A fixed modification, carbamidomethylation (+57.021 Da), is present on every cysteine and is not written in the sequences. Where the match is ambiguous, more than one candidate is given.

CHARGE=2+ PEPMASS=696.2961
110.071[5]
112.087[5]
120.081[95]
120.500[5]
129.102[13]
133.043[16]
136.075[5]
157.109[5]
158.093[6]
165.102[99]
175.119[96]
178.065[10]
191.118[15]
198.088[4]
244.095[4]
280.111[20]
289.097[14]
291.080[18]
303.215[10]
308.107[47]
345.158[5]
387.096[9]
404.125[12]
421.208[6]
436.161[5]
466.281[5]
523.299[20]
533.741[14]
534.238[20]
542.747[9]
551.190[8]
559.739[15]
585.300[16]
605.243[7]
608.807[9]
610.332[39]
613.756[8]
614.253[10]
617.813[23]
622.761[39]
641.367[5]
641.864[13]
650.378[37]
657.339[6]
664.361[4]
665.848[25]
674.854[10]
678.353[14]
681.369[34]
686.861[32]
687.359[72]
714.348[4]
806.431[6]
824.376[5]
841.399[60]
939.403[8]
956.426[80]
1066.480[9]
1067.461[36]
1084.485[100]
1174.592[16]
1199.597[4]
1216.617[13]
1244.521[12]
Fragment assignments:
- immonium R-NH3, 112.087
- immonium F, 120.081
- immonium C(cam), 133.043
- immonium Y, 136.075
- y1-H2O, 157.109
- y1-NH3, 158.093
- y1, 175.119
- int(QD), 244.095
- a2, 280.111
- int(CQ), 289.097
- y2, 303.215
- b2, 308.107
- int(CQD), 404.125
- y7++, 421.208
- b3, 436.161
- y3, 466.281
- y4, 523.299
- y9-H2O++, 533.741
- y9-NH3++, 534.238
- y9++, 542.747
- b4, 551.190
- y5, 610.332
- y10-H2O++, 613.756
- y10-NH3++, 614.253
- y10++, 622.761
- y6, 681.369
- y7-NH3, 824.376
- y7, 841.399
- y8-NH3, 939.403
- y8, 956.426
- y9-H2O, 1066.480
- y9-NH3, 1067.461
- y9, 1084.485
- y10, 1244.521
Possible sequences:
* FCQDCASGYKR (confidence 0.99)
Modified residues: only the fixed ones
Precursor mass error: +1.3 ppm
Cleavages seen: 10 of 10
Organism: Homo sapiens
Specificity: one end was not made by the enzyme
Residues whose order the peaks leave open: none

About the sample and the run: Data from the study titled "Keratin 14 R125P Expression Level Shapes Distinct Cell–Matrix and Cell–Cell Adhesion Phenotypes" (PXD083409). Material from Homo sapiens was analysed. Sample details: material: integrin adhesion complexes from keratinocytes; time: 72 h culture; extract: DTBP-crosslinked integrin adhesion complex isolation, in-gel trypsin digestion. Digestion of the proteins employed trypsin. Instrument = Q Exactive HF.